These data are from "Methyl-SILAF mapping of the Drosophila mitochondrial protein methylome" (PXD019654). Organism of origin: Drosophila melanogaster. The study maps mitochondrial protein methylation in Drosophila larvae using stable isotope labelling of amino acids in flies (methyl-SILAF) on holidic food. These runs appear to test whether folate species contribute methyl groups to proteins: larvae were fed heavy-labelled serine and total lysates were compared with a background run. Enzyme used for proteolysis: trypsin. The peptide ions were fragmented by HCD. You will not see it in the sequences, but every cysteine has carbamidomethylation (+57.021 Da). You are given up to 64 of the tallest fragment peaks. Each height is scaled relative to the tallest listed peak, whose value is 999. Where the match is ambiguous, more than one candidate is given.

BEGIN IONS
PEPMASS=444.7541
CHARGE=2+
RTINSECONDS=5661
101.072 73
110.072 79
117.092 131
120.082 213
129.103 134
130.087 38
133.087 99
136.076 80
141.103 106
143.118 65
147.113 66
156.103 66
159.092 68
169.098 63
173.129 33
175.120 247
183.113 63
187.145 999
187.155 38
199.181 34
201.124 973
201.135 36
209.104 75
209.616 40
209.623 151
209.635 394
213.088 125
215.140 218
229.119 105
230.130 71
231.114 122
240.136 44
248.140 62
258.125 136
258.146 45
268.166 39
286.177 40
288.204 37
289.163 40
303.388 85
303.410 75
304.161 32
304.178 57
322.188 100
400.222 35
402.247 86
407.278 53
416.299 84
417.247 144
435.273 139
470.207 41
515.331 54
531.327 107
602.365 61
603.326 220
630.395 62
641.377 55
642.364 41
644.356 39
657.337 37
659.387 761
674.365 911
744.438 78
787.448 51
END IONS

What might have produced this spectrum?
1. TLAWIER	high

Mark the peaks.
  175.12 y1 +R
  304.16 y2 +E
  417.25 y3 +I
  603.33 y4 +W
  674.37 y5 +A
  787.45 y6 +L
  215.14 b2 +TL
  286.18 b3 +A
  400.22 y3-NH3
  657.34 y5-NH3
  268.17 b3-H2O
  187.15 a2
  159.09 W immonium

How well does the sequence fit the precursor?
Compared with the calculated m/z (444.7505), the error amounts to +8.0 ppm.

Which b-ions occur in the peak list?
b2 and b3.

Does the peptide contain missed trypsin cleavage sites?
It has none.

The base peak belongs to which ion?
The peak at m/z 187.145 is a2: the first 2 residues (TL), charge 1+, minus CO.